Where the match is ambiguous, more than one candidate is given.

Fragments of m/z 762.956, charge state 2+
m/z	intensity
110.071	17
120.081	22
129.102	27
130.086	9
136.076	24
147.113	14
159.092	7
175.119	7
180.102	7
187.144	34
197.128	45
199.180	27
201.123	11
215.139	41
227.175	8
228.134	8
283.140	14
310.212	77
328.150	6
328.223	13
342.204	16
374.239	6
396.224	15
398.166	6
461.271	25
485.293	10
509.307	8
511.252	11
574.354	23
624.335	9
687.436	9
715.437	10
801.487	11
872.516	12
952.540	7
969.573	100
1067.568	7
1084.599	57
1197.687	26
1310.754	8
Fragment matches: 147.113 y1 | 374.239 y3 | 461.271 y4 | 574.354 y5 | 687.436 y6 | 801.487 y7 | 872.516 y8 | 969.573 y9 | 485.293 y9++ | 1084.599 y10 | 1197.687 y11 | 1310.754 y12 | 215.139 b2 | 328.223 b3 | 129.102 y1-H2O | 130.086 y1-NH3 | 952.540 y9-NH3 | 1067.568 y10-NH3 | 197.128 b2-H2O | 310.212 b3-H2O | 187.144 a2 | 199.180 int. LI-CO | 201.123 int. LS | 227.175 int. LI | 228.134 int. NL | 283.140 int. PAN | 342.204 int. LID | 396.224 int. PANL | 398.166 int. DPAN | 509.307 int. PANLL
Match: LTLIDPANLLSNLK, 0.99
Chemical formula: C69H121N17O21
Intensity explained: 85%
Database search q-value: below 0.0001
From protein: CAND1 (MEDL_44298, A0A8S3TDR3)
Protein positions: 966-979
Taxon: Mytilus edulis
Precursor neutral mass: 1523.897 Da
Order not shown by the fragments: L1-T2, N12-L13

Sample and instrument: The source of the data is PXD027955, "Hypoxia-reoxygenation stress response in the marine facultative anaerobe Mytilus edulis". The sample is from Mytilus edulis. Recorded for this sample: material: digestive gland mitochondria; extract: phosphoprotein enrichment; treatment: hypoxia-reoxygenation (10 min anoxia, 15 min reoxygenation). Protein cleavage by trypsin. The peptides were measured on Q Exactive.